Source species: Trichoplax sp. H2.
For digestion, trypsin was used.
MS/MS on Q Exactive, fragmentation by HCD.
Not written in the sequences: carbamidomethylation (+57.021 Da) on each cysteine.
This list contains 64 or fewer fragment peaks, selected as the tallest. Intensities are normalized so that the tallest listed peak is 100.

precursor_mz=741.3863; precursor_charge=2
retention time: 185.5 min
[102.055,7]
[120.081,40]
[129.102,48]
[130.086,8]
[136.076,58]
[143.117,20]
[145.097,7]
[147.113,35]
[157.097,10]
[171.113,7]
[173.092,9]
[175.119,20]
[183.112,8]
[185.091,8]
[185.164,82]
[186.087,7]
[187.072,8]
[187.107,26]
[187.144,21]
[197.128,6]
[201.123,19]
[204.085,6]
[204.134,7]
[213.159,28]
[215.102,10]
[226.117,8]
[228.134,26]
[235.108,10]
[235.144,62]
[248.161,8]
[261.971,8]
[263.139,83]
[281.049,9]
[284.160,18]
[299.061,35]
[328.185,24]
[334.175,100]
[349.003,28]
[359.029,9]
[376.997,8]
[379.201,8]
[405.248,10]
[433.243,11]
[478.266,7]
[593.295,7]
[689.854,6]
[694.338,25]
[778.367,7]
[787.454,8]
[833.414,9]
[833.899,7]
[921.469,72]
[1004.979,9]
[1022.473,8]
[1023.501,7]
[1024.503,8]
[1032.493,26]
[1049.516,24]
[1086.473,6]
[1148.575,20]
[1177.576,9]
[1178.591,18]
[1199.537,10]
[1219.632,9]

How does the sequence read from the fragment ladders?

Given a precursor m/z of 741.3863 and a charge of 2+, the neutral mass equals 1480.758 Da.

y ladder as read from the C-terminus, with water plus a proton (19.018) as the base:
y1 147.113: +128.095 = K
y2 248.161: +101.048 = T
y3 379.201: +131.040 = M
y4 478.266: +99.065 = V
y5 593.295: +115.029 = D
y6 694.338: +101.043 = T
y? 921.469: +227.131 = possibly A + R, or L/I + N, or Q + V
y? 1049.516: +128.047 = Q
y? 1219.632: +170.116 = possibly A + V, or G + L/I
Whole peptide (MH+) minus the last y ion: 262.13 = possibly V + Y

b-ion series, N-terminus onward, starting at 1.007 (a proton):
b2 263.139: +262.132 = possibly V + Y
b3 334.175: +71.036 = A
b4 433.243: +99.068 = V

That gives {262.132}AVQ{227.131}TDVMTK; these steps do not settle the rest.

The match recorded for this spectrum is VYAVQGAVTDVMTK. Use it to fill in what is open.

The gap of 262.132 is VY, calculated 262.132.
The gap of 227.131 is GAV, calculated 227.127.
Calculated mass 1480.760 Da; observed 1480.758 Da.

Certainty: high, 99%
Annotated peaks: 129.102 y1-H2O, 130.086 y1-NH3, 136.076 imm(Y), 143.117 internal AV-CO, 147.113 y1, 171.113 internal AV, 183.112 internal VT-H2O, 186.087 internal QG, 187.107 internal DV-CO, 201.123 internal VT, 215.102 internal DV, 228.134 internal VQ, 235.108 internal YA, 235.144 a2, 248.161 y2, 263.139 b2, 334.175 b3, 379.201 y3, 405.248 a4, 433.243 b4, 478.266 y4, 593.295 y5, 694.338 y6, 921.469 y9, 1032.493 y10-NH3, 1049.516 y10, 1219.632 y12